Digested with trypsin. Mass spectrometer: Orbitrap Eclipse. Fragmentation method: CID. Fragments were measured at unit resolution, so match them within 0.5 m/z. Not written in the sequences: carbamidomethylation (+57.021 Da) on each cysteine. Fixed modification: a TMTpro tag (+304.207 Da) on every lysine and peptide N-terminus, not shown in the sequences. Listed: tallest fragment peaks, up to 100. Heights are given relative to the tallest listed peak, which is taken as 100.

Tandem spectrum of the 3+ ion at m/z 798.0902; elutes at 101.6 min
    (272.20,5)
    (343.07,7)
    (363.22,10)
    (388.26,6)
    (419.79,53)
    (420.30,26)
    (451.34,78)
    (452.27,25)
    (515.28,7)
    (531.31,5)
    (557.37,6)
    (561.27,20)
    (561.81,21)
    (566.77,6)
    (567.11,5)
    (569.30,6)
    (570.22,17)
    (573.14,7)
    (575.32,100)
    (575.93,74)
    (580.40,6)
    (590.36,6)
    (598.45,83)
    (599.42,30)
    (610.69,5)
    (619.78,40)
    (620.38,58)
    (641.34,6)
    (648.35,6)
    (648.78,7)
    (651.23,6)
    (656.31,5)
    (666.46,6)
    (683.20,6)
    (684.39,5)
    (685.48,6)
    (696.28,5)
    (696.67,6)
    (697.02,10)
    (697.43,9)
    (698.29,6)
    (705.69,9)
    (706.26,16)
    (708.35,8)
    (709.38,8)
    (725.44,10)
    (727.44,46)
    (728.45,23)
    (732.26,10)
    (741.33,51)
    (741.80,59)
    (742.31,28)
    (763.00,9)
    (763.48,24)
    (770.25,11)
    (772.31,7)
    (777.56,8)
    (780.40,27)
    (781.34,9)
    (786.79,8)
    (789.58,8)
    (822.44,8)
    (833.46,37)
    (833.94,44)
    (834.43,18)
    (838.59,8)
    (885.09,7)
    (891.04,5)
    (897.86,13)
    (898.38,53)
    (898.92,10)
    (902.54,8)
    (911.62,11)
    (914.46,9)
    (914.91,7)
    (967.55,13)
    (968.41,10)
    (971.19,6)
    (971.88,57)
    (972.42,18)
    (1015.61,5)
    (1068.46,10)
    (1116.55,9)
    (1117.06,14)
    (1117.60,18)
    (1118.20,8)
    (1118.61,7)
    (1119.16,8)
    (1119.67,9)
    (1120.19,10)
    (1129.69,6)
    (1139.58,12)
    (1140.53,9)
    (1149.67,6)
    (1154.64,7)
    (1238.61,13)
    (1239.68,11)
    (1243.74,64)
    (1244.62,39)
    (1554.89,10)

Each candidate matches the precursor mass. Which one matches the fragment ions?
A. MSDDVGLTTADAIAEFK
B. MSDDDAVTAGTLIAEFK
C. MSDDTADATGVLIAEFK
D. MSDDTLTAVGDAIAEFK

Answer: D (MSDDTLTAVGDAIAEFK). Looking at matched b and y ions, we get 6 for A, 6 for B, 6 for C and 10 for D.

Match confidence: near certain, 99%
Peak identities:
y2	598.45
y1	451.34
b12++	741.80
b16++	971.88
b15++	898.38
y3	727.44
b9++	619.78
b14++	833.46
y2 M+1	599.42
y4-H2O	780.40
y1 M+1	452.27
y3 M+1	728.45
b8-H2O++	561.27
b8++	570.22
b11++	706.26
b6	967.55
b9	1238.61
b8	1139.58
b9 M+1	1239.68
y12++	770.25
y5	911.62
b7	1068.46
a4	725.44
b11-H2O++	697.02
b6 M+1	968.41
y4-H2O M+1	781.34
b8 M+1	1140.53
y3-H2O	709.38
y8	1154.64
b10++	648.35
y2-H2O	580.40